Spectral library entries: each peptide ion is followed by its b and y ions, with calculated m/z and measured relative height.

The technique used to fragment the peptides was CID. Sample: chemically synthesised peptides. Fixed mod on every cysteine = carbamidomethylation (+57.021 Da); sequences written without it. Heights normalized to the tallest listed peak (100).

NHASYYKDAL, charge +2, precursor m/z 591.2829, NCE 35
203.139, 3.0 = y2;
252.109, 53.0 = b2;
305.166, 9.0 = y5²⁺;
318.166, 2.0 = y3;
323.146, 28.0 = b3;
410.178, 10.0 = b4;
432.704, 3.0 = b7²⁺;
446.261, 10.0 = y4;
490.217, 36.0 = b8²⁺;
525.736, 100.0 = b9²⁺;
534.261, 31.0 = y9²⁺;
573.242, 11.0 = b5;
609.324, 15.0 = y5;
736.305, 28.0 = b6;
772.388, 12.0 = y6;
859.420, 52.0 = y7;
864.400, 13.0 = b7;
930.457, 66.0 = y8;
979.427, 5.0 = b8;
1050.464, 3.0 = b9

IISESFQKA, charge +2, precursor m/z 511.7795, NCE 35
218.150, 3.0 = y2;
227.175, 20.0 = b2;
314.207, 3.0 = b3;
346.208, 2.0 = y3;
398.695, 4.0 = y7²⁺;
443.250, 3.0 = b4;
455.237, 5.0 = y8²⁺;
467.256, 29.0 = b8²⁺;
493.277, 15.0 = y4;
530.282, 2.0 = b5;
580.309, 9.0 = y5;
677.350, 2.0 = b6;
709.352, 5.0 = y6;
796.384, 100.0 = y7;
805.409, 11.0 = b7;
909.468, 3.0 = y8

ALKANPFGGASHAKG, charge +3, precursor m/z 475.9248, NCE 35
157.115, 5.0 = b3²⁺;
185.128, 7.0 = b2;
204.134, 2.0 = y2;
249.655, 1.0 = b5²⁺;
250.135, 4.0 = y5²⁺;
275.171, 6.0 = y3;
285.653, 3.0 = y6²⁺;
298.182, 15.0 = b6²⁺;
313.223, 3.0 = b3;
314.164, 19.0 = y7²⁺;
342.675, 14.0 = y8²⁺;
371.716, 4.0 = b7²⁺;
384.261, 5.0 = b4;
400.227, 7.0 = b8²⁺;
412.230, 10.0 = y4;
416.209, 5.0 = y9²⁺;
428.737, 14.0 = b9²⁺;
464.256, 47.0 = b10²⁺;
464.735, 44.0 = y10²⁺;
498.303, 35.0 = b5;
499.262, 26.0 = y5;
507.772, 5.0 = b11²⁺;
521.757, 6.0 = y11²⁺;
557.275, 29.0 = y12²⁺;
570.299, 6.0 = y6;
576.301, 17.0 = b12²⁺;
595.356, 67.0 = b6;
611.820, 22.0 = b13²⁺;
621.323, 44.0 = y13²⁺;
627.321, 19.0 = y7;
675.867, 5.0 = b14²⁺;
677.865, 6.0 = y14²⁺;
684.342, 100.0 = y8;
742.425, 8.0 = b7;
799.446, 3.0 = b8;
831.411, 2.0 = y9;
856.468, 1.0 = b9;
927.505, 3.0 = b10

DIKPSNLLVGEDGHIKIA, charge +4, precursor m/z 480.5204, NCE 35
203.139, 2.0 = y2;
229.118, 3.0 = b2;
319.703, 2.0 = y6²⁺;
328.174, 1.0 = b6²⁺;
346.857, 13.0 = y10³⁺;
357.213, 3.0 = b3;
377.216, 1.0 = y7²⁺;
384.716, 38.0 = b7²⁺;
422.247, 3.0 = y12³⁺;
441.258, 49.0 = b8²⁺;
444.318, 4.0 = y4;
454.266, 1.0 = b4;
460.261, 1.0 = y13³⁺;
470.248, 32.0 = y9²⁺;
490.792, 6.0 = b9²⁺;
519.783, 100.0 = y10²⁺;
541.298, 2.0 = b5;
564.321, 23.0 = y16³⁺;
576.325, 26.0 = y11²⁺;
581.377, 1.0 = y5;
602.016, 1.0 = y17³⁺;
610.676, 2.0 = b17³⁺;
632.867, 3.0 = y12²⁺;
655.341, 13.0 = b6;
753.425, 2.0 = y7;
768.425, 28.0 = b7;
881.509, 5.0 = b8;
882.468, 3.0 = y8

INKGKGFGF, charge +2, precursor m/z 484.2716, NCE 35
166.086, 31.0 = y1;
223.108, 10.0 = y2;
228.134, 18.0 = b2;
278.150, 2.0 = y5²⁺;
356.229, 5.0 = b3;
370.176, 2.0 = y3;
370.708, 14.0 = y7²⁺;
373.221, 6.0 = b7²⁺;
401.732, 26.0 = b8²⁺;
413.251, 3.0 = b4;
427.198, 46.0 = y4;
427.730, 100.0 = y8²⁺;
541.346, 8.0 = b5;
555.293, 3.0 = y5;
598.367, 2.0 = b6;
612.314, 78.0 = y6;
740.409, 64.0 = y7;
745.436, 8.0 = b7;
802.457, 60.0 = b8;
854.452, 9.0 = y8

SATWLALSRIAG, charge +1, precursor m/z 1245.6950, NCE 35
416.262, 2.0 = y4;
446.203, 1.0 = b4;
503.294, 5.0 = y5;
616.378, 8.0 = y6;
630.325, 8.0 = b6;
687.415, 7.0 = y7;
743.409, 8.0 = b7;
800.499, 7.0 = y8;
830.441, 7.0 = b8;
986.578, 100.0 = y9;
1087.626, 7.0 = y10;
1099.626, 17.0 = b10;
1158.663, 6.0 = y11;
1170.663, 42.0 = b11